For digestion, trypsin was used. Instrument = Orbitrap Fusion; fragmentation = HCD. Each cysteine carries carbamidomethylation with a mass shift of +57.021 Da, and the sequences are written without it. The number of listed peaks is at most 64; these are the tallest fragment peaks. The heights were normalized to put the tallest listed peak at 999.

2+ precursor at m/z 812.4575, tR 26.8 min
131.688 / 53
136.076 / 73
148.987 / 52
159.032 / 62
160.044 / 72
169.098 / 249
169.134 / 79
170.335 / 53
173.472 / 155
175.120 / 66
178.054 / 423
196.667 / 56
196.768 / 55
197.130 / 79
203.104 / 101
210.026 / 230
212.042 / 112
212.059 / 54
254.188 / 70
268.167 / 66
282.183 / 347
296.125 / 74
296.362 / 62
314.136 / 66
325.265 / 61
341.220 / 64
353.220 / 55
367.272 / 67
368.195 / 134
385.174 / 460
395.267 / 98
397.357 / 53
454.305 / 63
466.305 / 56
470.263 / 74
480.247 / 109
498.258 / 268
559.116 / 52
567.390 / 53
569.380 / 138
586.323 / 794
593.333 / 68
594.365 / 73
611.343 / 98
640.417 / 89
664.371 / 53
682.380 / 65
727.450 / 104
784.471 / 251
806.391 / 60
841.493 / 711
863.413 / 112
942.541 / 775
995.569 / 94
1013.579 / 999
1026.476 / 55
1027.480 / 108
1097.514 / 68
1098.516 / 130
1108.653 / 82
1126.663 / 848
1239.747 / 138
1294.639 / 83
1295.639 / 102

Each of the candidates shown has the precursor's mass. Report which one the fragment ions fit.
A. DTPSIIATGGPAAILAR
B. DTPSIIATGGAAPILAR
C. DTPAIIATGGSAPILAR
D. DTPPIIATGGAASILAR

Candidate C. b and y ions matched in the spectrum: 2 for A, 4 for B, 15 for C and 2 for D.

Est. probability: 99%
Interpreted peaks: y(1) +R at 175.120 | y(5) at 569.380 | y(6) +A at 640.417 | y(7) +S at 727.450 | y(8) +G at 784.471 | y(9) +G at 841.493 | y(10) +T at 942.541 | y(11) +A at 1013.579 | y(12) +I at 1126.663 | y(13) +I at 1239.747 | b(3) +DTP at 314.136 | b(4) +A at 385.174 | b(5) +I at 498.258 | b(6) +I at 611.343 | b(7) +A at 682.380 | y(11)-H2O at 995.569 | y(12)-H2O at 1108.653 | b(3)-H2O at 296.125 | b(5)-H2O at 480.247 | b(6)-H2O at 593.333 | b(7)-H2O at 664.371 | a(5) at 470.263 | int. PA at 169.098 | int. PAI at 282.183 | int. PAII at 395.267 | int. PAIIA at 466.305